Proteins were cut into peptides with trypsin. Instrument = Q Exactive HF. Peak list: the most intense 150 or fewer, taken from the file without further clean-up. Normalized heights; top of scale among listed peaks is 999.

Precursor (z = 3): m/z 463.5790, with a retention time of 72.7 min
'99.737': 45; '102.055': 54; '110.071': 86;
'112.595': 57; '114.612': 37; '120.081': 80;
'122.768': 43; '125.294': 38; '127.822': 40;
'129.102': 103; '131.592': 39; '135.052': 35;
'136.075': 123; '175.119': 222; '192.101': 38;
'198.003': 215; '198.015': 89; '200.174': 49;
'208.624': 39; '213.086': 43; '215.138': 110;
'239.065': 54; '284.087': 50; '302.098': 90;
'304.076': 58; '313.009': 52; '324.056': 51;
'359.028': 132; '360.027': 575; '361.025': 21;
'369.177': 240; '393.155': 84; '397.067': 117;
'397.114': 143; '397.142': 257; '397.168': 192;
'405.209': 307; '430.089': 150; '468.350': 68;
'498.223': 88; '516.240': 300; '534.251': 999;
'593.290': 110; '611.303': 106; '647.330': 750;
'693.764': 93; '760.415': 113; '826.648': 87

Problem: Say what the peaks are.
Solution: 534.251: y4 | 647.330: y5 | 405.209: y3 | 516.240: y4-H2O | 175.119: y1 | 397.168: b4-H2O | 760.415: y6 | 215.138: internal-LT | 611.303: b6-H2O | 302.098: b3 | 102.055: a1 | 284.087: b3-H2O

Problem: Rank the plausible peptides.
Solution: EGDILTLLETER - high

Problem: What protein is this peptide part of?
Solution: Small ribosomal subunit protein eS28 (c5016_g1_i1, A0A146MGD5), residues 51 to 62.

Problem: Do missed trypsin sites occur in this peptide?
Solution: Zero missed sites.

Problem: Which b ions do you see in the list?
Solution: b3.

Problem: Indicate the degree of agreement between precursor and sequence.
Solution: Against the calculated m/z of 463.5804, the error is -3.1 ppm.